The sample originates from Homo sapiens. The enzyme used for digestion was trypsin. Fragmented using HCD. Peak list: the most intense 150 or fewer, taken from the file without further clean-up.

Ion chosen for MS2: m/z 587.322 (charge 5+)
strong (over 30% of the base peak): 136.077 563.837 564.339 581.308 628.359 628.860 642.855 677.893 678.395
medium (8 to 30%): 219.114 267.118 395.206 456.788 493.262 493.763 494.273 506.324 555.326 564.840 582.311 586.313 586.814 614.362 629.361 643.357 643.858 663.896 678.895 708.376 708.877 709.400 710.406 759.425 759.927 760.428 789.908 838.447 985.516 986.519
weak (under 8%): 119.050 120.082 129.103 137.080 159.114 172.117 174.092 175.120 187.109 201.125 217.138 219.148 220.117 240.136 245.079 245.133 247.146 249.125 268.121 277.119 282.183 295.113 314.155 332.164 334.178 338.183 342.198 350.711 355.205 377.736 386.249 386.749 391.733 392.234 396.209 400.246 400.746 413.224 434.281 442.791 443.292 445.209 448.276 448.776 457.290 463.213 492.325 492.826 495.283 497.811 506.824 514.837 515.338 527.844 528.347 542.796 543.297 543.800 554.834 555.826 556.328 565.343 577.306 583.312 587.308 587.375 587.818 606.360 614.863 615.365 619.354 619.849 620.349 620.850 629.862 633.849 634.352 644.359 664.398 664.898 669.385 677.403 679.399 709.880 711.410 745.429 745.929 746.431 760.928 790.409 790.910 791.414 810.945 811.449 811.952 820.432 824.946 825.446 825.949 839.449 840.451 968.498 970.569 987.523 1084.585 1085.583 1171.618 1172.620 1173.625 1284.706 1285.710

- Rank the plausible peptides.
  RHRLHVIVDEVYMLSVFEKSVGYR
Confidence in the match: high, 99%
Close rivals: nothing close

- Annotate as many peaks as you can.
  120.082 immonium F, 136.077 immonium Y, 137.080 immonium Y isotope, 159.114 internal-SV-CO, 175.120 y1, 187.109 internal-SV, 201.125 internal-LS, 217.138 internal-ML-CO, 245.079 internal-DE, 245.133 internal-ML, 247.146 internal-VF, 249.125 internal-FE-CO, 267.118 internal-YM-CO, 268.121 internal-YM-CO isotope, 277.119 internal-FE, 282.183 b4^2, 295.113 internal-YM, 314.155 internal-MLS-H2O, 332.164 internal-MLS, 334.178 internal-SVF, 338.183 y2, 342.198 b5-NH3^2, 350.711 b5^2, 355.205 y6^2, 391.733 b6-NH3^2, 392.234 b6-NH3^2 isotope, 395.206 y3, 396.209 y3 isotope, 400.246 b6^2, 400.746 b6^2 isotope, 448.276 b7-NH3^2, 448.776 b7-NH3^2 isotope, 456.788 b7^2, 457.290 b7^2 isotope, 493.262 y8^2, 493.763 y8^2 isotope, 494.273 y4, 497.811 b8-NH3^2, 506.324 b8^2, 506.824 b8^2 isotope, 542.796 y9^2, 543.297 y9^2 isotope, 543.800 y9^2 2nd isotope, 554.834 b9-H2O^2, 555.326 b9-NH3^2, 555.826 b9-NH3^2 isotope, 556.328 b9-NH3^2 2nd isotope, 563.837 b9^2, 564.339 b9^2 isotope, 564.840 b9^2 2nd isotope, 565.343 b9^2 3rd isotope, 577.306 y10-H2O^2, 581.308 y5, 582.311 y5 isotope, 583.312 y5 2nd isotope, 619.354 b10-H2O^2, 619.849 b10-NH3^2, 620.349 b10-NH3^2 isotope, 620.850 b10-NH3^2 2nd isotope, 628.359 b10^2, 628.860 b10^2 isotope, 629.361 b10^2 2nd isotope, 629.862 b10^2 3rd isotope, 633.849 y11-H2O^2, 634.352 y11-H2O^2 isotope, 642.855 y11^2, 643.357 y11^2 isotope, 643.858 y11^2 2nd isotope, 644.359 y11^2 3rd isotope, 669.385 b11-NH3^2, 677.893 b11^2, 678.395 b11^2 isotope, 678.895 b11^2 2nd isotope, 679.399 b11^2 3rd isotope, 708.376 y12^2, 708.877 y12^2 isotope, 709.400 y6, 710.406 y6 isotope, 711.410 y6 2nd isotope, 759.425 b12^2, 759.927 b12^2 isotope, 760.428 b12^2 2nd isotope, 760.928 b12^2 3rd isotope, 789.908 y13^2, 790.409 y13^2 isotope, 790.910 y13^2 2nd isotope, 791.414 y13^2 3rd isotope, 820.432 y7-H2O, 824.946 b13^2, 825.446 b13^2 isotope, 825.949 b13^2 2nd isotope, 838.447 y7, 839.449 y7 isotope, 840.451 y7 2nd isotope, 968.498 y8-NH3, 985.516 y8, 986.519 y8 isotope, 987.523 y8 2nd isotope, 1084.585 y9, 1085.583 y9 isotope, 1171.618 y10, 1172.620 y10 isotope, 1173.625 y10 2nd isotope, 1284.706 y11, 1285.710 y11 isotope